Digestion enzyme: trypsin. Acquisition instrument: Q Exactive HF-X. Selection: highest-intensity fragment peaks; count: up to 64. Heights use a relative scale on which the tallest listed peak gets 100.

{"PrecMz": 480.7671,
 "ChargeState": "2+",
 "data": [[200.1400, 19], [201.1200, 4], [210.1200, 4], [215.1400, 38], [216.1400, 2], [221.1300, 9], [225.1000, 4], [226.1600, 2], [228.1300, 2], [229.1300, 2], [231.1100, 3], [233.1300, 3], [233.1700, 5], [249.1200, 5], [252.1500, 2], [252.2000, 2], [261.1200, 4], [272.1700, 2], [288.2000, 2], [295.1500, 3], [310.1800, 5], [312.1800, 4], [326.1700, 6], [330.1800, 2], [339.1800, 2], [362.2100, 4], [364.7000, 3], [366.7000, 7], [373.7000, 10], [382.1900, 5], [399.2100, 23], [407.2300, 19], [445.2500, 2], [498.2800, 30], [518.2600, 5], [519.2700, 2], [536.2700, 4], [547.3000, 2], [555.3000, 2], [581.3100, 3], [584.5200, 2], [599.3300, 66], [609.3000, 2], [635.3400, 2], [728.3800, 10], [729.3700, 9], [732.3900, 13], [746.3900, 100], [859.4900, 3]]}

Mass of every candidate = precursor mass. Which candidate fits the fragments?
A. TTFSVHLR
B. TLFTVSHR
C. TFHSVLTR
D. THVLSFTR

Choice B, TLFTVSHR. Matches (b and y ions) = 3 for A, 9 for B, 2 for C and 2 for D.

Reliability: 99%
Ion assignments: {"746.3900": "y6", "599.3300": "y5", "215.1400": "b2", "498.2800": "y4", "399.2100": "y3", "728.3800": "y6-H2O", "373.7000": "y6++", "729.3700": "y6-NH3", "382.1900": "y3-NH3", "362.2100": "b3", "312.1800": "y2", "225.1000": "int(SH)", "295.1500": "y2-NH3", "364.7000": "y6-H2O++", "581.3100": "y5-H2O", "859.4900": "y7", "445.2500": "b4-H2O"}